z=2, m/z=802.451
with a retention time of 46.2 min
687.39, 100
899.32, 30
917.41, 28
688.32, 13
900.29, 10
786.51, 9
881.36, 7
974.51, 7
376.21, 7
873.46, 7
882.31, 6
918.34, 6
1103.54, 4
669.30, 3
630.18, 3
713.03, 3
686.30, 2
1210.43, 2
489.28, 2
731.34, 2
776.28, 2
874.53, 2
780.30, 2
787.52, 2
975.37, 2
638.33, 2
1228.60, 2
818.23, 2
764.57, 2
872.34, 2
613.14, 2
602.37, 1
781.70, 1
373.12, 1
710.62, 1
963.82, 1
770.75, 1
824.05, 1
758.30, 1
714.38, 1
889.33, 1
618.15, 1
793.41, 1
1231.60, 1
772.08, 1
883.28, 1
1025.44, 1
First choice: IMQQETSVPTLK(+229.16) (99%)
Modifications: a TMT 6/10/11-plex tag on K12
Calculated mass: 1602.8854 Da
Intensity explained: 82%
Backbone bonds with an ion: 7 of 11
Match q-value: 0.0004
Protein match: FMR1-interacting protein NUFIP2 (NUFIP2, Q7Z417)
Organism: Homo sapiens
Fragment ions:
376.21  y1
489.28  y2
630.18  b5
669.30  y4-H2O
687.39  y4
688.32  y4+i
786.51  y5
787.52  y5+i
873.46  y6
874.53  y6+i
899.32  b8-H2O
900.29  b8-H2O+i
917.41  b8
918.34  b8+i
974.51  y7
975.37  y7+i
1103.54  y8
1210.43  b11-H2O

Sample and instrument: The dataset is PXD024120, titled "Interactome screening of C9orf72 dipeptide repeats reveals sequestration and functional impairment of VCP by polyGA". Organism: Homo sapiens. Experimental condition: strain: HEK293T; material: cells; extract: streptavidin pull-down of biotinylated proteins; mixed conditions: BioID2 alone, BioID2-polyGP, -polyGA, -polyPA, -polyGR, -polyPR, pools. Digestion: trypsin. Spectra were recorded on Orbitrap Fusion Lumos using CID fragmentation. Fragments were measured at unit resolution, so match them within 0.5 m/z.